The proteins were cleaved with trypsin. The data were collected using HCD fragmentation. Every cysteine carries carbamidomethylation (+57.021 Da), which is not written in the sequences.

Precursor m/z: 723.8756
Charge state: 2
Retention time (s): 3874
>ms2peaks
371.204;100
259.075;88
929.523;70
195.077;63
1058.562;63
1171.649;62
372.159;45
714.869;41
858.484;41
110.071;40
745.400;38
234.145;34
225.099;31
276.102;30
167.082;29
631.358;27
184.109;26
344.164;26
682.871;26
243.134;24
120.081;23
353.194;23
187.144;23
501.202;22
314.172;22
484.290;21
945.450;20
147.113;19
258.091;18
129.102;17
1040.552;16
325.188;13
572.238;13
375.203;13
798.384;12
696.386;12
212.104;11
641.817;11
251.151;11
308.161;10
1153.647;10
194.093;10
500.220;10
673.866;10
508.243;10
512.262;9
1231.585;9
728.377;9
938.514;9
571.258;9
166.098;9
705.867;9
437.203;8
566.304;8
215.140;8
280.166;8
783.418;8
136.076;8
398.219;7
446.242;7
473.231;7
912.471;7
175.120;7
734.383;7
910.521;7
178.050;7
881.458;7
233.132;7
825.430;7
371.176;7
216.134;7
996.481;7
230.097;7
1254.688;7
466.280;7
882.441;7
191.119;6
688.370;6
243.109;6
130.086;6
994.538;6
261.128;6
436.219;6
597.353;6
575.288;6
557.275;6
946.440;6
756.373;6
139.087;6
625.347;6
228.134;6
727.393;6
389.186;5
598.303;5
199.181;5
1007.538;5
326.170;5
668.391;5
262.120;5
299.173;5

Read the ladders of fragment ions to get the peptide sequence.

At charge 2+, a precursor m/z of 723.8756 gives a neutral mass of 1445.737 Da.

y-ion series, C-terminus onward, starting at 19.018 (water plus a proton):
y1 147.113: +128.095 = K
y2 234.145: +87.032 = S
y3 371.204: +137.059 = H
y4 484.290: +113.086 = L/I
y5 631.358: +147.068 = F
y6 745.400: +114.042 = N
y7 858.484: +113.084 = L/I
y8 929.523: +71.039 = A
y9 1058.562: +129.039 = E
y10 1171.649: +113.087 = L/I
Spacing between the final y ion and MH+: 275.09 = a gap consistent with M(+15.99) + Q

In the b series, reading runs from the N-terminus and begins at a proton (1.007):
b2 276.102: +275.095 = a gap consistent with M(+15.99) + Q
b3 389.186: +113.084 = L/I

Putting the steps together: <gap 275.095>LEALNFLHSK. This is not a full sequence. L is written for L/I.

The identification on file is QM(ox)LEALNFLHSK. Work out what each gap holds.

275.095: QM(ox), 275.094 by calculation
Its calculated mass is 1445.734 Da, and the precursor gives 1445.737.

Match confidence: almost certain, 99%
Assignments: 147.113 y1, 234.145 y2, 371.204 y3, 484.290 y4, 631.358 y5, 745.400 y6, 858.484 y7, 929.523 y8, 1058.562 y9, 1171.649 y10, 276.102 b2, 389.186 b3, 129.102 y1-H2O, 130.086 y1-NH3, 216.134 y2-H2O, 353.194 y3-H2O, 466.280 y4-H2O, 727.393 y6-H2O, 728.377 y6-NH3, 1040.552 y9-H2O, 1153.647 y10-H2O, 1254.688 y11-CH4SO, 212.104 b2-CH4SO, 258.091 b2-H2O, 259.075 b2-NH3, 325.188 b3-CH4SO, 371.176 b3-H2O, 372.159 b3-NH3, 500.220 b4-H2O, 501.202 b4-NH3, 571.258 b5-H2O, 572.238 b5-NH3, 798.384 b7-H2O, 945.450 b8-H2O, 946.440 b8-NH3, 598.303 b10-H2O++, 641.817 b11-H2O++, 714.869 parent-H2O++, 215.140 int(LE-CO), 225.099 int(HS), 228.134 int(LN), 233.132 int(M(ox)L-CO), 243.134 int(LE), 251.151 int(LH), 261.128 int(M(ox)L), 262.120 int(NF), 299.173 int(ALN), 314.172 int(LEA), 375.203 int(LNF), 398.219 int(FLH), 446.242 int(ALNF), 512.262 int(NFLH), 110.071 immonium H, 120.081 immonium F